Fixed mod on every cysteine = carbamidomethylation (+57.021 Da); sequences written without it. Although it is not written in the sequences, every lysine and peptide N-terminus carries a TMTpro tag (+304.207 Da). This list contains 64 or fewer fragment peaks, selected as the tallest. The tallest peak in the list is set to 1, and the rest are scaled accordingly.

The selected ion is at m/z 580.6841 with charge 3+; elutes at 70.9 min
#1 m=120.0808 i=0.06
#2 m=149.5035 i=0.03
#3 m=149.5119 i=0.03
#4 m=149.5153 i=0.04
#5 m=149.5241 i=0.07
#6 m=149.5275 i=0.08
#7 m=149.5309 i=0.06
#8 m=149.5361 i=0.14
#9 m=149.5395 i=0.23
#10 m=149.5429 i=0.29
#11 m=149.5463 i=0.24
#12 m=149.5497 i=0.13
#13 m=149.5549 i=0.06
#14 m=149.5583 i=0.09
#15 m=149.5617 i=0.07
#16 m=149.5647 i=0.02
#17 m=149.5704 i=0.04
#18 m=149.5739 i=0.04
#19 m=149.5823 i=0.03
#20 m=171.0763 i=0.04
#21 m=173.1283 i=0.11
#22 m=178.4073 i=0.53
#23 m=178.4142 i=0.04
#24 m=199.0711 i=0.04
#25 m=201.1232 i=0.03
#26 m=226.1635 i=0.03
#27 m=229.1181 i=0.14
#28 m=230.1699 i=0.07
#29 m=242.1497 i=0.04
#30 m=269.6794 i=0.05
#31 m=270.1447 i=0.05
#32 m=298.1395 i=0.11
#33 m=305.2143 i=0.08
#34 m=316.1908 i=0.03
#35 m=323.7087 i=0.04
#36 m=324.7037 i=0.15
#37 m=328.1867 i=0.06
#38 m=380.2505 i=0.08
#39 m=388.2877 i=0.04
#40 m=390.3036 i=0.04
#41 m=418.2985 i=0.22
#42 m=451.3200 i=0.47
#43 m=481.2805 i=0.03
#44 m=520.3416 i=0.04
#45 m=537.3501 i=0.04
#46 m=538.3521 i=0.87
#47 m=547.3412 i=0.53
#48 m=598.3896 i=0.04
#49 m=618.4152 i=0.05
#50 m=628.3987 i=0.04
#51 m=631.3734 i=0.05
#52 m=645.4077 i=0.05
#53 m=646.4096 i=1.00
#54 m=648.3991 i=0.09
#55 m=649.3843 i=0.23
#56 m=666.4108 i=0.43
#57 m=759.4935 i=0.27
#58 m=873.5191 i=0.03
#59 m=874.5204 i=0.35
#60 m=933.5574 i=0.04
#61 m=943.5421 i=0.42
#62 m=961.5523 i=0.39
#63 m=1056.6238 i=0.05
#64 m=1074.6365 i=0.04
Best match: IEVLDSLQSK 99%
PTMs: only the fixed ones | Calculated mass: 1739.0326 Da | Intensity explained: 67% | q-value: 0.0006 | Source protein: Mitofusin-2 (MFN2, O95140) | Neutral mass: 1739.030 Da | Residues whose order the peaks leave open: none
Ion assignments:
#1 m=120.0808 i=0.06 ?
#2 m=149.5035 i=0.03 ?
#3 m=149.5119 i=0.03 ?
#4 m=149.5153 i=0.04 ?
#5 m=149.5241 i=0.07 ?
#6 m=149.5275 i=0.08 ?
#7 m=149.5309 i=0.06 ?
#8 m=149.5361 i=0.14 ?
#9 m=149.5395 i=0.23 ?
#10 m=149.5429 i=0.29 ?
#11 m=149.5463 i=0.24 ?
#12 m=149.5497 i=0.13 ?
#13 m=149.5549 i=0.06 ?
#14 m=149.5583 i=0.09 ?
#15 m=149.5617 i=0.07 ?
#16 m=149.5647 i=0.02 ?
#17 m=149.5704 i=0.04 ?
#18 m=149.5739 i=0.04 ?
#19 m=149.5823 i=0.03 ?
#20 m=171.0763 i=0.04 ?
#21 m=173.1283 i=0.11 int SL-CO
#22 m=178.4073 i=0.53 ?
#23 m=178.4142 i=0.04 ?
#24 m=199.0711 i=0.04 ?
#25 m=201.1232 i=0.03 int SL
#26 m=226.1635 i=0.03 y1++
#27 m=229.1181 i=0.14 int EV
#28 m=230.1699 i=0.07 ?
#29 m=242.1497 i=0.04 int LQ
#30 m=269.6794 i=0.05 y2++
#31 m=270.1447 i=0.05 ?
#32 m=298.1395 i=0.11 ?
#33 m=305.2143 i=0.08 intact tag
#34 m=316.1908 i=0.03 ?
#35 m=323.7087 i=0.04 ?
#36 m=324.7037 i=0.15 y3-H2O++
#37 m=328.1867 i=0.06 int VLD
#38 m=380.2505 i=0.08 ?
#39 m=388.2877 i=0.04 ?
#40 m=390.3036 i=0.04 a1
#41 m=418.2985 i=0.22 b1
#42 m=451.3200 i=0.47 y1
#43 m=481.2805 i=0.03 ?
#44 m=520.3416 i=0.04 y2-H2O
#45 m=537.3501 i=0.04 ?
#46 m=538.3521 i=0.87 y2
#47 m=547.3412 i=0.53 b2
#48 m=598.3896 i=0.04 ?
#49 m=618.4152 i=0.05 a3
#50 m=628.3987 i=0.04 b3-H2O
#51 m=631.3734 i=0.05 ?
#52 m=645.4077 i=0.05 ?
#53 m=646.4096 i=1.00 b3
#54 m=648.3991 i=0.09 y3-H2O
#55 m=649.3843 i=0.23 y3-NH3
#56 m=666.4108 i=0.43 y3
#57 m=759.4935 i=0.27 b4
#58 m=873.5191 i=0.03 ?
#59 m=874.5204 i=0.35 b5
#60 m=933.5574 i=0.04 a6
#61 m=943.5421 i=0.42 b6-H2O
#62 m=961.5523 i=0.39 b6
#63 m=1056.6238 i=0.05 b7-H2O
#64 m=1074.6365 i=0.04 b7

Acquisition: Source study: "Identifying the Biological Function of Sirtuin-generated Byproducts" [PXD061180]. Organism: Homo sapiens. Recorded for this sample: strain: HCT116; material: cell lysate; extract: soluble fraction after 48-58 °C heat gradient; multiplexed treatments: water control, O-acetyl-ADP-ribose, ADP-ribose, nicotinamide, NAD, AMP (1 mM each). Proteins were proteolysed with trypsin. Fragmentation was carried out by HCD, with Orbitrap Fusion Lumos as the instrument.